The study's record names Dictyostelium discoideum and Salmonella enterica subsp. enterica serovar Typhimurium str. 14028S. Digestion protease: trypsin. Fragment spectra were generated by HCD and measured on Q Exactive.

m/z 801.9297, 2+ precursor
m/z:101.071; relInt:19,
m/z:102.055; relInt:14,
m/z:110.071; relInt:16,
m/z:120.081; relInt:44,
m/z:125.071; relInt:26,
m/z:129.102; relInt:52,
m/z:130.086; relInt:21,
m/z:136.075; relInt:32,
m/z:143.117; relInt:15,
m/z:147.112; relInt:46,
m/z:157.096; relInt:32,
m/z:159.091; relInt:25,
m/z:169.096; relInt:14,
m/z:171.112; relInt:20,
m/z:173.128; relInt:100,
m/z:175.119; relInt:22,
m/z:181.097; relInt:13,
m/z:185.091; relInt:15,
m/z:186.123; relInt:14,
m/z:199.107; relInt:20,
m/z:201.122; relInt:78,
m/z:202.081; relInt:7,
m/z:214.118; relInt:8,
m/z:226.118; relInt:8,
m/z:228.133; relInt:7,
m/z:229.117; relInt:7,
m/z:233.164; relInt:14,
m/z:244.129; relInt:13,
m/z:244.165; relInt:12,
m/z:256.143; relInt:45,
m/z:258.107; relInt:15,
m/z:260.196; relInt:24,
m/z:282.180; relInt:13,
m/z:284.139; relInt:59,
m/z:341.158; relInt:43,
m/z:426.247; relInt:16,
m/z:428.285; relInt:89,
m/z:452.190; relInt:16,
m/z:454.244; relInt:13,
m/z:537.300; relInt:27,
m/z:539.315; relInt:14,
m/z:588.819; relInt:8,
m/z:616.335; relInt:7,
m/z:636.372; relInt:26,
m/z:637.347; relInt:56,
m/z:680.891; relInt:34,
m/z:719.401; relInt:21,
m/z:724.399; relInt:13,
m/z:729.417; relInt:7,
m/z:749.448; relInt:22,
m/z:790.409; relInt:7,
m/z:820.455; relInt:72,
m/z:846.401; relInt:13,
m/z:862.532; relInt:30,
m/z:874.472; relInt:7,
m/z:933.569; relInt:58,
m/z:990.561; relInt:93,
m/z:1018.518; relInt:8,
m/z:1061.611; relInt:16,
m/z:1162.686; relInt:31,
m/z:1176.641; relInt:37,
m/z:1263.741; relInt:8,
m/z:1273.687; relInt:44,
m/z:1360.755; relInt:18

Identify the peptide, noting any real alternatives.
#1 SLEPWGITYQPALK - very strong

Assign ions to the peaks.
147.112 → y1
260.196 → y2
428.285 → y4
719.401 → y6
820.455 → y7
990.561 → y9
1176.641 → y10
588.819 → y10++
1273.687 → y11
637.347 → y11++
201.122 → b2
129.102 → y1-H2O
130.086 → y1-NH3
539.315 → y5-NH3
173.128 → a2
143.117 → internal GI-CO
169.096 → internal PA
171.112 → internal GI
226.118 → internal QP
256.143 → internal PW-CO
282.180 → internal PAL
284.139 → internal PW
341.158 → internal PWG
454.244 → internal PWGI
101.071 → immonium Q
102.055 → immonium E
136.075 → immonium Y
159.091 → immonium W
Another precursor seems to contribute: GVSPTTQALIVNYLK, 2+, precursor 802.46. Ions: b2 157.096, b3 244.129, y4 537.300, y5 636.372, y6 749.448, y7 862.532, y8 933.569, y10 1162.686